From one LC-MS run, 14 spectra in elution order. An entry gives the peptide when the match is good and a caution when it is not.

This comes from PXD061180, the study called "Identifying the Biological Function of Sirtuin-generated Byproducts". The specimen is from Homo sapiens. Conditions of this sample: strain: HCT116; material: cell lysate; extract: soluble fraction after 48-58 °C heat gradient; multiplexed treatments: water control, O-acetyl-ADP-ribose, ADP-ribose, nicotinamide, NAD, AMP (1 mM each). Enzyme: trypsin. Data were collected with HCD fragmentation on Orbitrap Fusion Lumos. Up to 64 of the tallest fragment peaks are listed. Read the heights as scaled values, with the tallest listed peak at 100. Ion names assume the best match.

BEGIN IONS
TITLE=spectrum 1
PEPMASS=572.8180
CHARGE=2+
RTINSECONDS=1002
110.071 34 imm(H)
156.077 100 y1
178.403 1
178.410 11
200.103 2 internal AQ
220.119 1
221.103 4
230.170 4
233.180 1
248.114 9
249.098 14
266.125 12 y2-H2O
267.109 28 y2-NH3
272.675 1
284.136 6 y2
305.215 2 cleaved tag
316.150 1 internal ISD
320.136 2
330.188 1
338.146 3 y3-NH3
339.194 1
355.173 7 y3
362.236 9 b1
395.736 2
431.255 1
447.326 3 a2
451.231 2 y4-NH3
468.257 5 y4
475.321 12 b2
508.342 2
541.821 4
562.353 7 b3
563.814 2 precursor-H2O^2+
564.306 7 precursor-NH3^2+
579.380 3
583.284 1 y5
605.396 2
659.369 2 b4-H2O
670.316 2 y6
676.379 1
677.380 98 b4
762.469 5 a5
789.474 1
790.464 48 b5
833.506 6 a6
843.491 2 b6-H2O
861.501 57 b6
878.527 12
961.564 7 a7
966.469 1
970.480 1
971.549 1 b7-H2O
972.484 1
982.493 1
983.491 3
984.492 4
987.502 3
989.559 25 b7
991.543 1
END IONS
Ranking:
  [TMTpro]-GISDLAQH (prob. 0.99)
Intensity explained: 84%
Protein match: T-complex protein 1 subunit gamma (CCT3, P49368)

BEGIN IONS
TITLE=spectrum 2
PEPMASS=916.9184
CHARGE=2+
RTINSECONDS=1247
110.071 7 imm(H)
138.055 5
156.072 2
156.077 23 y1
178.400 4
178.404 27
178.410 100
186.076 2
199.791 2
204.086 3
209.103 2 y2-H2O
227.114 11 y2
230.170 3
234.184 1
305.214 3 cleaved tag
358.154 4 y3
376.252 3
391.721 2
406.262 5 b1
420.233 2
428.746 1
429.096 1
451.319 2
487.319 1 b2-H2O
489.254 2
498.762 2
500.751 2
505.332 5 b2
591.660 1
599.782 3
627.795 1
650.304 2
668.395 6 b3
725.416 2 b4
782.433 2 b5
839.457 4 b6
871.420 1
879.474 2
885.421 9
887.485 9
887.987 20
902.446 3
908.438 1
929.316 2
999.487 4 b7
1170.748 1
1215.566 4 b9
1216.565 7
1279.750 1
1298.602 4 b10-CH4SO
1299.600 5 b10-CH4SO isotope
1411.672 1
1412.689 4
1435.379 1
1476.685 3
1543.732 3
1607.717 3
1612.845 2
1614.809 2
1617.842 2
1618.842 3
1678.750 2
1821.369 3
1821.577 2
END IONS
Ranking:
  [TMTpro]-TVYGGGC[Carbamidomethyl]SEM[Oxidation]LMAH (prob. 0.98)
Intensity explained: 26%
Protein match: T-complex protein 1 subunit beta (CCT2, P78371)

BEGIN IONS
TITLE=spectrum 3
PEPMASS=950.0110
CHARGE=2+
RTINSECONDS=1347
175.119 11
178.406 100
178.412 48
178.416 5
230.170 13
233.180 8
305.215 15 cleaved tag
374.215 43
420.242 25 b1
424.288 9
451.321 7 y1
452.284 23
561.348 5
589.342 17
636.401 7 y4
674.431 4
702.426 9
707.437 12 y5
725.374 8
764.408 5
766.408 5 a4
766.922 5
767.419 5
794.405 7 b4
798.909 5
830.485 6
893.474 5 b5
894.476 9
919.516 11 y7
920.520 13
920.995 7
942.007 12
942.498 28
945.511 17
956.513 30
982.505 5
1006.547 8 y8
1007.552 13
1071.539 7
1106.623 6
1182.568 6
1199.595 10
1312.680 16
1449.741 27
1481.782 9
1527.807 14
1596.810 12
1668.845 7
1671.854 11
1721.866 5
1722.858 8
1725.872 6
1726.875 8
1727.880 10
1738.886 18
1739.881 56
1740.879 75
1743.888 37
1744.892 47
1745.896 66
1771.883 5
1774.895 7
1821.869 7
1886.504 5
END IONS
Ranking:
  [TMTpro]-N[Deamidated]C[Carbamidomethyl]TIVSPDAGGAK[TMTpro] (prob. 0.85)
Intensity explained: 10%
Protein match: Ribose-phosphate pyrophosphokinase 1 (PRPS1, P60891)

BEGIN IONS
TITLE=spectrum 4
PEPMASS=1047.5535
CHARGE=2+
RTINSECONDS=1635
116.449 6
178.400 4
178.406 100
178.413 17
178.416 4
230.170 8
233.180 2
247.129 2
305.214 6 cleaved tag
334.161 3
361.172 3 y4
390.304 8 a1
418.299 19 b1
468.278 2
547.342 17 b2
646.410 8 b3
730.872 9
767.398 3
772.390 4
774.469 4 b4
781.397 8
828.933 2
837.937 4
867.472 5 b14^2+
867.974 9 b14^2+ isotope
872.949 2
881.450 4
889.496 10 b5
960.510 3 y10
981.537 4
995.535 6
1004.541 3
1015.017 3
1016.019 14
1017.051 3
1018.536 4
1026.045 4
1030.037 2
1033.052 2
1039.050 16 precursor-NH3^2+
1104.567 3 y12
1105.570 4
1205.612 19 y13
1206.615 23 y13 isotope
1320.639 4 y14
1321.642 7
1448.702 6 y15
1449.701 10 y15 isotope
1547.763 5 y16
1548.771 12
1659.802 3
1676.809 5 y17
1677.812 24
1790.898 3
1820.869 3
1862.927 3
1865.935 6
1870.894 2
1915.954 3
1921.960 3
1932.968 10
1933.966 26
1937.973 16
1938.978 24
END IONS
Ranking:
  [TMTpro]-IEVQDTSGGTTALRPSAS (prob. 0.90)
Intensity explained: 33%
Protein match: DNA damage-binding protein 1 (DDB1, Q16531)

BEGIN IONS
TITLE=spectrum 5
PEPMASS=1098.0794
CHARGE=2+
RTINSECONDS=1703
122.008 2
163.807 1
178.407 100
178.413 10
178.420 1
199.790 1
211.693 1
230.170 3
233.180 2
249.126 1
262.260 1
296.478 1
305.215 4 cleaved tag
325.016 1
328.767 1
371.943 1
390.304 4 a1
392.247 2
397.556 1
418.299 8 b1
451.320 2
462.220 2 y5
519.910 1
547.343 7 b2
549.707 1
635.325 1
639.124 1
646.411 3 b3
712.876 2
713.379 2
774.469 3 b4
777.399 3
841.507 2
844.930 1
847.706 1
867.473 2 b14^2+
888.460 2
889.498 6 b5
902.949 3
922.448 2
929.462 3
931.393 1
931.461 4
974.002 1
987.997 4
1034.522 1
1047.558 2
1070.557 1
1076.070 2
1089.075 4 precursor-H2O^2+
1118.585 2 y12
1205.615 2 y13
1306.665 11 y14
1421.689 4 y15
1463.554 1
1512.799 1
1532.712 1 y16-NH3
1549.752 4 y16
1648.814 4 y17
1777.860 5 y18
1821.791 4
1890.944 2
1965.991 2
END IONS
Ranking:
  [TMTpro]-IEVQDTSGGTTALRPSAST (prob. 0.90)
Intensity explained: 28%
Protein match: DNA damage-binding protein 1 (DDB1, Q16531)

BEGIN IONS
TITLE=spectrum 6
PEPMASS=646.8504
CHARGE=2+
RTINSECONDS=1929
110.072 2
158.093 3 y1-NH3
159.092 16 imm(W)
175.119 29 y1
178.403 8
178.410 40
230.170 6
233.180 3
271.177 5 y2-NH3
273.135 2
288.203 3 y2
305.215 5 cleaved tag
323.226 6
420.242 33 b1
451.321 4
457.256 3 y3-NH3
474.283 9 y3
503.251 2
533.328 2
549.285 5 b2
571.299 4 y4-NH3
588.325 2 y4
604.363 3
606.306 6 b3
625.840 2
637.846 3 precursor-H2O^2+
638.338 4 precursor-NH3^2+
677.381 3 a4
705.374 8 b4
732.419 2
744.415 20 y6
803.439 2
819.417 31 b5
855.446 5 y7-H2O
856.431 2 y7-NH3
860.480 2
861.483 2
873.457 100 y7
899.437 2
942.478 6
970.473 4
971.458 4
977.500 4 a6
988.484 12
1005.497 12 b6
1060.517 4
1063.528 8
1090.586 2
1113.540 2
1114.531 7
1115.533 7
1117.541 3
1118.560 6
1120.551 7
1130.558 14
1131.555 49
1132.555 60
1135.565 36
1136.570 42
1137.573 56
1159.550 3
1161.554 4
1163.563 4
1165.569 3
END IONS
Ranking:
  [TMTpro]-N[Deamidated]EGVNWLR (prob. 0.99)
Intensity explained: 42%
Protein match: Charged multivesicular body protein 1a (CHMP1A, Q9HD42)

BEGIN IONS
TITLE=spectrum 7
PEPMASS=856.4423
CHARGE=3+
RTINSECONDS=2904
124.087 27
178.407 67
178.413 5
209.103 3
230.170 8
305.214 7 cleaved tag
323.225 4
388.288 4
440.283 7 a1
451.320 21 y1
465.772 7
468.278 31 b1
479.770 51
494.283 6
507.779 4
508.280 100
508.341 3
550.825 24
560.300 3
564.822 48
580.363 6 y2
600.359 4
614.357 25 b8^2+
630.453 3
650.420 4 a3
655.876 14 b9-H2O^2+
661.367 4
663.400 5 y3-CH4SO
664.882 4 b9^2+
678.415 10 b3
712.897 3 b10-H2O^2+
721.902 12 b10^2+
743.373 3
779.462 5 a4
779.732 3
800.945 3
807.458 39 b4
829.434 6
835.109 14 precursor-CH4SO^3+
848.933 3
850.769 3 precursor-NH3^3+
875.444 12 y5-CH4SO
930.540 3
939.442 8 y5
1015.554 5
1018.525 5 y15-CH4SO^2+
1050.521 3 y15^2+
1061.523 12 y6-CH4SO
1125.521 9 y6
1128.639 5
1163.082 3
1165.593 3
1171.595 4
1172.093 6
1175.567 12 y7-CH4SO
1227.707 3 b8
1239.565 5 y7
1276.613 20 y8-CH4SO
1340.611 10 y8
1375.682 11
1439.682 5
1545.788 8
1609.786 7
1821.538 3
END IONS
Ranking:
  [TMTpro]-YPIEHGIITNWD[Dehydrated]DM[Oxidation]EK[TMTpro] (prob. 0.45)
  [TMTpro]-YPIEHGIITNWDD[Dehydrated]M[Oxidation]EK[TMTpro] (prob. 0.45)

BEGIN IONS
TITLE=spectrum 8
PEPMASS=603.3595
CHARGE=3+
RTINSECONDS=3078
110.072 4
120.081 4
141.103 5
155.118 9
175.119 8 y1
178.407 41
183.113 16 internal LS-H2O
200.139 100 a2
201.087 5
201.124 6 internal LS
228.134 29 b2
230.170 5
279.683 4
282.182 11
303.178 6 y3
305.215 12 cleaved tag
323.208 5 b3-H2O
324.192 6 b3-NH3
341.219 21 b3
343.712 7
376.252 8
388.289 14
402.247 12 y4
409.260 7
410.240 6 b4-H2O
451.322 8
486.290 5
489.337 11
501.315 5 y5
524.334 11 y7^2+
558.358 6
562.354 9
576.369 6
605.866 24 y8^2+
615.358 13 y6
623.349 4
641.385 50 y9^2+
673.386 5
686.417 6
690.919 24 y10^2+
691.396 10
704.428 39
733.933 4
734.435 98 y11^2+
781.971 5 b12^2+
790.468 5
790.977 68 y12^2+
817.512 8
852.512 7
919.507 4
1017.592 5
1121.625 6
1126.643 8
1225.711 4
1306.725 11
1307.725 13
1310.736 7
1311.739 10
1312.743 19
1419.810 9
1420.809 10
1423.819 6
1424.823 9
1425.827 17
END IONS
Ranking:
  NLLSVAYK[TMTpro]NVVGAR (prob. 0.99)
Intensity explained: 57%

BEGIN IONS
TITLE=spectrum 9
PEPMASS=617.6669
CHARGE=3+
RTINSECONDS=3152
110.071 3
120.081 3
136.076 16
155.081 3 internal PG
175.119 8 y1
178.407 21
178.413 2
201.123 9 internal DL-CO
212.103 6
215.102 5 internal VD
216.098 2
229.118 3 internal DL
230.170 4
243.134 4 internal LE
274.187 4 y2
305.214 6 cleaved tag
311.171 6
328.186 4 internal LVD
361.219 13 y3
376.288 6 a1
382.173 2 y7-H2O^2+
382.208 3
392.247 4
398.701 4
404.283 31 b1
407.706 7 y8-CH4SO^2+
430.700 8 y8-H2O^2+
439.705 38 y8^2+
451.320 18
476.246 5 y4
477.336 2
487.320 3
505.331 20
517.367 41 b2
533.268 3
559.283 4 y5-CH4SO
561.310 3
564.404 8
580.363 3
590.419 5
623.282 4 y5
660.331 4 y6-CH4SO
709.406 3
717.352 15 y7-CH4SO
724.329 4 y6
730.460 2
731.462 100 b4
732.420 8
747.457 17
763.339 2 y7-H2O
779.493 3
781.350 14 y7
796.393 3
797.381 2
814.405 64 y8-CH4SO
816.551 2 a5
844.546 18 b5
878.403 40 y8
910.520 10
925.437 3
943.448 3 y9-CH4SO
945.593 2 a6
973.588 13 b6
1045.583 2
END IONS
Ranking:
  [TMTpro]-VLVDLEPGTM[Oxidation]DSVR (prob. 0.99)
Intensity explained: 72%

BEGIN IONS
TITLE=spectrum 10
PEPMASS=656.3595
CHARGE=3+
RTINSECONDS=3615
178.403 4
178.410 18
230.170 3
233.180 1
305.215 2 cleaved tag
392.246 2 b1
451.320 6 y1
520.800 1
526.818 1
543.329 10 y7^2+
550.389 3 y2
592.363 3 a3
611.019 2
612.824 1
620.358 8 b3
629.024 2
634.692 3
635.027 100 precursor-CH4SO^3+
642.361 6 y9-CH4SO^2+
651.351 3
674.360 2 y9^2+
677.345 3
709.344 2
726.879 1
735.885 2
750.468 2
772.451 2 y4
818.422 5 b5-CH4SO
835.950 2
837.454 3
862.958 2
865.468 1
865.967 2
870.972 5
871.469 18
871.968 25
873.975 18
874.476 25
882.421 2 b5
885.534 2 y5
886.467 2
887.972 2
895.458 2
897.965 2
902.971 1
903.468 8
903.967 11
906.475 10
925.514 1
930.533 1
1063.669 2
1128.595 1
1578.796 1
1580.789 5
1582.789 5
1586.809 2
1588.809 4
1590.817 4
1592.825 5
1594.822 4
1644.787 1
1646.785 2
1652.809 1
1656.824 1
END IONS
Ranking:
  [TMTpro]-SLDM[Oxidation]DSIIAEVK[TMTpro] + a sodium ion in place of a proton (+21.982 Da) (site open) (prob. 0.40)

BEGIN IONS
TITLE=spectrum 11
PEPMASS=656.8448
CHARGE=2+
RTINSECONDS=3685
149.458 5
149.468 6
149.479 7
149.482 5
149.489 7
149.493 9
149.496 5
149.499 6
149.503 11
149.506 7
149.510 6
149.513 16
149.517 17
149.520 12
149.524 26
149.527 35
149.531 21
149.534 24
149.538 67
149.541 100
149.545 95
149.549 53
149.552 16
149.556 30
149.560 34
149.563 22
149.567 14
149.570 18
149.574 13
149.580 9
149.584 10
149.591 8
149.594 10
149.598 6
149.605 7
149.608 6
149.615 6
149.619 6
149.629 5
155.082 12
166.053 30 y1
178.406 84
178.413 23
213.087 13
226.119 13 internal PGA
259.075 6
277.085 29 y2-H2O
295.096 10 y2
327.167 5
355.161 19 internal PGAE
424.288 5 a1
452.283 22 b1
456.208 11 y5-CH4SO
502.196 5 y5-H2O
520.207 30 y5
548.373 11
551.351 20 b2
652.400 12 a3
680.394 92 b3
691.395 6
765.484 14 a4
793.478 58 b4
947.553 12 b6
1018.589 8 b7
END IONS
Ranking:
  [TMTpro]-FVELPGAEM[Oxidation] (prob. 0.99)
Intensity explained: 30%
Protein match: Bifunctional glutamate/proline--tRNA ligase (EPRS1, P07814)

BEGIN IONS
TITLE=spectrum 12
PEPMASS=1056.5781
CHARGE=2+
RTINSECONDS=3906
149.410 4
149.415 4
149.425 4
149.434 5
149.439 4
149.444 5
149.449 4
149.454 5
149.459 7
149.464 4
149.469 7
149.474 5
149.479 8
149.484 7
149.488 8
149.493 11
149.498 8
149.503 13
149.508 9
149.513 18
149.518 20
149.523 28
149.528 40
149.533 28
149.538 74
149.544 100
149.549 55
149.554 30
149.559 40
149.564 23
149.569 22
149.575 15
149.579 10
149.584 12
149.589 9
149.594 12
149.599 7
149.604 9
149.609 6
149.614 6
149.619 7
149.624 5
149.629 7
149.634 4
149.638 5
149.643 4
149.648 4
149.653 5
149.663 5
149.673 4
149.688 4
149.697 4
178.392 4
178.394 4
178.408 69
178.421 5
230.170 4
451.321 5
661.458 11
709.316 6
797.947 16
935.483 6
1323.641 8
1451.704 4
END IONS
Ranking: unassigned

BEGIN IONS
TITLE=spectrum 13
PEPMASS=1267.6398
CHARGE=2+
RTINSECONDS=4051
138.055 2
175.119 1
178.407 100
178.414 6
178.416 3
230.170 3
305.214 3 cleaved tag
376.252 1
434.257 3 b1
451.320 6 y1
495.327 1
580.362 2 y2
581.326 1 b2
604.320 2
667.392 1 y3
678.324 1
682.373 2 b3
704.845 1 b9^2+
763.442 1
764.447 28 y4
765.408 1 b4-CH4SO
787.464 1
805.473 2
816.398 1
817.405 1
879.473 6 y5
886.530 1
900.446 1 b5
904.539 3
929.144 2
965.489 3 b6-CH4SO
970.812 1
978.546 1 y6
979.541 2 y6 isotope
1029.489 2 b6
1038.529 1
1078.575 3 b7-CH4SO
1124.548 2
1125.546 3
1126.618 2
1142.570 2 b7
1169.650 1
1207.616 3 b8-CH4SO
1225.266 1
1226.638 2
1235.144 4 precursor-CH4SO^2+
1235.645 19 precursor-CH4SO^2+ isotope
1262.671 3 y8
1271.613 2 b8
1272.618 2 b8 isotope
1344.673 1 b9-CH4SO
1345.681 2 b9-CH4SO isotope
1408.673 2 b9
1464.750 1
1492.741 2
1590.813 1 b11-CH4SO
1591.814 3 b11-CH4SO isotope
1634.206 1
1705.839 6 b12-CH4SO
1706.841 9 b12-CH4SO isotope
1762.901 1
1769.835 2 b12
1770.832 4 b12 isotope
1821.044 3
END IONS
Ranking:
  [TMTpro]-EFTM[Oxidation]AEIEHFVDPSEK[TMTpro] as its M+1 isotope (prob. 0.99)
Intensity explained: 45%
Protein match: Glycine--tRNA ligase (GARS1, P41250)

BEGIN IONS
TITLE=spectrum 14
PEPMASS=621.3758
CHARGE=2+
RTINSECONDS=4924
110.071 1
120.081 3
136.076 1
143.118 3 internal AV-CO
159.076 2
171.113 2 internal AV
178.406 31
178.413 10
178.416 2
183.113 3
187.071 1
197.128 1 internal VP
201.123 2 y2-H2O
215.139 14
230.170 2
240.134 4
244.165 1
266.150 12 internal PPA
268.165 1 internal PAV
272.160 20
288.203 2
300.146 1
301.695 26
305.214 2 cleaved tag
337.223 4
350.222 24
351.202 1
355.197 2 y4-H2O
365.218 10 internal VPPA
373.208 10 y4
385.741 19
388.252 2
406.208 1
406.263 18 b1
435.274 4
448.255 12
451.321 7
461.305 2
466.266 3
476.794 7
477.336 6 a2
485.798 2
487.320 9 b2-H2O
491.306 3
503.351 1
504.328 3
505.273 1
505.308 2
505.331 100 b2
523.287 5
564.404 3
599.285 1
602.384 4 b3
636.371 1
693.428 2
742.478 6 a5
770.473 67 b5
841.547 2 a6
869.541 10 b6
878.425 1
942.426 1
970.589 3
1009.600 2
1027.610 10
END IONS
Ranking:
  [TMTpro]-TVPPAVPGVT (prob. 0.99)
Intensity explained: 51%
Protein match: Fructose-bisphosphate aldolase C (ALDOC, P09972)